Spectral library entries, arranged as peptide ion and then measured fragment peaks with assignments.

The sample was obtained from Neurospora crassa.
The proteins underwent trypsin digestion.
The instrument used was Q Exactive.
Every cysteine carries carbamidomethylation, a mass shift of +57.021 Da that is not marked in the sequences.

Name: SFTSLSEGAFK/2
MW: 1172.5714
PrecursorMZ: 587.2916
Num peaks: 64
101.071 7
110.071 13
120.081 47 F immonium
129.102 37 y1-H2O
130.086 12 y1-NH3
133.043 4
136.076 8
138.055 8
143.081 3
144.081 6
147.113 21 y1
158.093 3
162.091 9
171.076 3 TS-H2O internal
171.091 3
173.128 21 SL-CO internal
175.119 19
183.113 8 SL-H2O internal
185.165 4
186.087 7
187.108 7
189.087 5 TS internal
197.128 3
199.180 5
201.123 14 SL internal
204.134 4
207.113 100 a2
213.159 5
227.175 6
229.118 15
232.074 4
235.107 26 b2
242.186 4
243.134 4
244.165 5
254.150 5
271.175 9
274.102 4 SEG internal
275.208 5
294.181 16 y2
299.171 14
318.145 5 b3-H2O
327.130 4
328.186 4
336.155 5 b3
360.224 6
365.219 4 y3
387.165 3
388.291 5
422.240 15 y4
503.318 5
516.257 4
527.246 4
551.277 7 y5
569.340 8
602.387 6
638.314 24 y6
715.465 6
733.392 5 y7-H2O
751.395 12 y7
838.429 14 y8
875.494 4
939.474 18 y9
946.532 4
Conf.: 99%